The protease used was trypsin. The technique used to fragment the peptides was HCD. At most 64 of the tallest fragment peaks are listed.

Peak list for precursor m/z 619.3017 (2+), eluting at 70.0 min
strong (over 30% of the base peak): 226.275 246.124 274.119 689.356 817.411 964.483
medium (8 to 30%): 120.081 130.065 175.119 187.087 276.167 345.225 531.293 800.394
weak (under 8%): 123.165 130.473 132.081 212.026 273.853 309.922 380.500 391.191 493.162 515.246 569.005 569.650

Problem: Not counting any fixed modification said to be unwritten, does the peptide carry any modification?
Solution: The answer is no.

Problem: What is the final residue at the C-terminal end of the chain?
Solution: R = arginine.

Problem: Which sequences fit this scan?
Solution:
- SWFQGTADAVR (confidence 99%)

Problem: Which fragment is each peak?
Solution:
imm F	120.081
y1	175.119
a2	246.124
b2	274.119
y3	345.225
y5	531.293
y7	689.356
y8-NH3	800.394
y8	817.411
y9	964.483

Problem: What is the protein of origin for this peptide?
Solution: Glucose-1-phosphate adenylyltransferase (STA6, Q9LLL6, Chlamydomonas reinhardtii), residues 176 to 186.